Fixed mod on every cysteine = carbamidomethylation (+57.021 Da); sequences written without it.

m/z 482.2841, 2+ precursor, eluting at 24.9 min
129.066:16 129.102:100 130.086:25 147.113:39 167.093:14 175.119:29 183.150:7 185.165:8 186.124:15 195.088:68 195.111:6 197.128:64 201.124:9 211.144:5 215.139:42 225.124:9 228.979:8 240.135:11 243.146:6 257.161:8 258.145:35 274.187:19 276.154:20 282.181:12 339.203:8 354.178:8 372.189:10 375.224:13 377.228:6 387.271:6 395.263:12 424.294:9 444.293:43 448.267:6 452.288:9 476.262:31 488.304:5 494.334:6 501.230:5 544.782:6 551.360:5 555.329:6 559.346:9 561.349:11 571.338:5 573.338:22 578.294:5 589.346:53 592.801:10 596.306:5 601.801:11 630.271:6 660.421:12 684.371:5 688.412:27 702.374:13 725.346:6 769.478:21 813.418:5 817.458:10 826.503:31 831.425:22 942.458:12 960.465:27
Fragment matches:
m/z 147.113: y1
m/z 276.154: y2
m/z 375.224: y3
m/z 488.304: y4
m/z 559.346: y5
m/z 769.478: y7
m/z 826.503: y8
m/z 195.088: b2
m/z 476.262: b5
m/z 589.346: b6
m/z 688.412: b7
m/z 817.458: b8
m/z 129.102: y1-H2O
m/z 130.086: y1-NH3
m/z 258.145: y2-H2O
m/z 571.338: b6-H2O
m/z 167.093: a2
m/z 448.267: a5
m/z 561.349: a6
m/z 660.421: a7
m/z 282.181: int. PIA
m/z 339.203: int. GPIA
m/z 395.263: int. PIAL
m/z 494.334: int. PIALV
ID: HGPIALVEK, probability 99%
Modified residues: none
Elemental formula: C44H74N12O12
Monoisotopic mass: 962.5549 Da
Error: -1.3 ppm
Precursor neutral mass: 962.554 Da
Order not fixed by the main ion series: P3-I4

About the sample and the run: Recorded for this sample: organism: Metallosphaera javensis; material: whole cells; treatment: none (host monoculture). The protease used was trypsin. Mass spectrometer: Orbitrap Exploris 480. Fragmentation method: HCD.